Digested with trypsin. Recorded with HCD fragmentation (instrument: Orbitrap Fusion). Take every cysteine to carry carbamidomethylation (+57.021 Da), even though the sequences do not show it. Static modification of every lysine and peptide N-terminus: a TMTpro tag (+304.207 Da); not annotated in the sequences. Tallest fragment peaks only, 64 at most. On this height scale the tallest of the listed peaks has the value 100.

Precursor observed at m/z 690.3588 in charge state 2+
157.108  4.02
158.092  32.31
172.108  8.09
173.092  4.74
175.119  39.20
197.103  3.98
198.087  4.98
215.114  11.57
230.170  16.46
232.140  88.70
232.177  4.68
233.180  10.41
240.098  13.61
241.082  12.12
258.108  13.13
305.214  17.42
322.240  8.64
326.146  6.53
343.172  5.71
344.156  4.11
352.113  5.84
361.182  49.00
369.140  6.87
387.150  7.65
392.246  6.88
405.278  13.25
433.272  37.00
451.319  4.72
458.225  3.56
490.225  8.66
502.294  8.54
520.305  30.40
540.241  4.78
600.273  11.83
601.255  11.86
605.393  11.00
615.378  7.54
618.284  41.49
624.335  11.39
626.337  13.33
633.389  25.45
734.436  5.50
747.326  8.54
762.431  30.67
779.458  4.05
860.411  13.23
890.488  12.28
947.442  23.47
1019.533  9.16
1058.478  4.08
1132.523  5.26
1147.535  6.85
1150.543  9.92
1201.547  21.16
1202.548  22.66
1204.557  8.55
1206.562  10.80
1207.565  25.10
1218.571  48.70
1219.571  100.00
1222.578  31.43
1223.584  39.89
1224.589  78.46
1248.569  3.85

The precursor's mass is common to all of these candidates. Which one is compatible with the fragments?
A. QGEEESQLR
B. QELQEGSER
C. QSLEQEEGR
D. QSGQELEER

C, sequence QSLEQEEGR.

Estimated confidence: secure
Assigned peaks: y1-H2O = 157.108, y1-NH3 = 158.092, y1 = 175.119, y2-NH3 = 215.114, y2 = 232.140, int(EQ-H2O) = 240.098, int(EQ) = 258.108, whole tag = 305.214, y3-H2O = 343.172, y3-NH3 = 344.156, y3 = 361.182, int(EQE-H2O) = 369.140, int(EQE) = 387.150, a1 = 405.278, b1 = 433.272, int(SLEQ) = 458.225, y4 = 490.225, b2-H2O = 502.294, b2 = 520.305, y5-H2O = 600.273, y5-NH3 = 601.255, a3 = 605.393, b3-H2O = 615.378, y5 = 618.284, b3 = 633.389, a4 = 734.436, y6 = 747.326, b4 = 762.431, y7 = 860.411, b5 = 890.488, y8 = 947.442, b6 = 1019.533